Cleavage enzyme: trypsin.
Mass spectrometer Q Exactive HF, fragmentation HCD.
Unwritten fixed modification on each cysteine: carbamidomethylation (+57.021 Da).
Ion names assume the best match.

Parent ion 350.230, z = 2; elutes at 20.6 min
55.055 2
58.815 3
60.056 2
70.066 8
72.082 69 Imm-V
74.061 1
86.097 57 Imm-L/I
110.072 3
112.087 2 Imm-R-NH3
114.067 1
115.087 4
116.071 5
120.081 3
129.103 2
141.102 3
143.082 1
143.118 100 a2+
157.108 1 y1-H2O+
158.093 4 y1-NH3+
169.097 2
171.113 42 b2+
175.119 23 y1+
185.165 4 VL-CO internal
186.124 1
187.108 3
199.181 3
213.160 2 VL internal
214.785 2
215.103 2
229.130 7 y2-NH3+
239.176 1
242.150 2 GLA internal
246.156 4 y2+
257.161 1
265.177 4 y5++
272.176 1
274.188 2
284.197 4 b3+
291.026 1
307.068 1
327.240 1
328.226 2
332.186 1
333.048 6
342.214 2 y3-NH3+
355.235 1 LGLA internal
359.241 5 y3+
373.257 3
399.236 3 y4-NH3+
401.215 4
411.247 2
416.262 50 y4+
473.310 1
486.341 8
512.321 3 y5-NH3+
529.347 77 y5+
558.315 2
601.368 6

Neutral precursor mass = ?
It is 698.445 Da, since (m/z − 1.00728) × 2 gives that value.

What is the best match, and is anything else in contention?
AVLGLAR (98%)

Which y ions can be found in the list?
y1, y2, y3, y4 and y5.

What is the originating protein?
Peptidase S58 (dmpA, A0A0S4KR80), residues 311 to 317.

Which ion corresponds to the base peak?
Assignment for m/z 143.118: a2+, i.e. the first 2 residues (AV), charge 1+, minus CO.

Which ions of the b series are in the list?
b2 and b3.